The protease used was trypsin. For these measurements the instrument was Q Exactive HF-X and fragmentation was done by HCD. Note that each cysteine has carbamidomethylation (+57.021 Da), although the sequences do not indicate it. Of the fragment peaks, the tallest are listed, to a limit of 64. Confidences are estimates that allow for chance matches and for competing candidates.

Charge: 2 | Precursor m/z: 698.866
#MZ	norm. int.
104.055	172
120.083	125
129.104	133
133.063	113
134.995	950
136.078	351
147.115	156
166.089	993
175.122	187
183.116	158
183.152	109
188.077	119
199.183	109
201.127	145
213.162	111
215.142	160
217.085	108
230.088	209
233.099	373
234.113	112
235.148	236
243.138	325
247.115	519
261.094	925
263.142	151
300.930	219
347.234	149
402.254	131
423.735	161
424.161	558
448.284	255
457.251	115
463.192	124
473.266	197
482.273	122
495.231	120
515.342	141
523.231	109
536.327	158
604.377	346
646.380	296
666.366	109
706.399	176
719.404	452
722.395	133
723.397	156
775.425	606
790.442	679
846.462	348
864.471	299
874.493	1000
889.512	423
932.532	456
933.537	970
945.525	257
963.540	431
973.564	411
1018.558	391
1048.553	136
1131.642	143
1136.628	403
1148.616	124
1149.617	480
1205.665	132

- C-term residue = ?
  R, arginine.

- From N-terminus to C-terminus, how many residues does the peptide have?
  It has 11 residues.

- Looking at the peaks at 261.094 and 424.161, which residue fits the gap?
  The match is tyrosine (Y): gap 163.067, residue mass 163.063.

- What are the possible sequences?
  {"MEYVVEMLNIR": "99%"}

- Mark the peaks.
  {"y1": 175.122, "y3": 402.254, "y4": 515.342, "y5": 646.380, "y6": 775.425, "y7": 874.493, "y8": 973.564, "y9": 1136.628, "b2": 261.094, "b3": 424.161, "b4": 523.231, "a2": 233.099, "a4": 495.231, "immonium M": 104.055, "immonium Y": 136.078}
Likely co-fragmented peptide: VLGHEGIGTVIEVADGVTSLK (3+, m/z 698.73): y1 147.115, b2 213.162, y3 347.234, y4 448.284, y6 604.377, b7 706.399, y7 719.404, y8 790.442, b9 864.471, y9 889.512, b10 963.540, y10 1018.558, y11 1131.642, b12 1205.665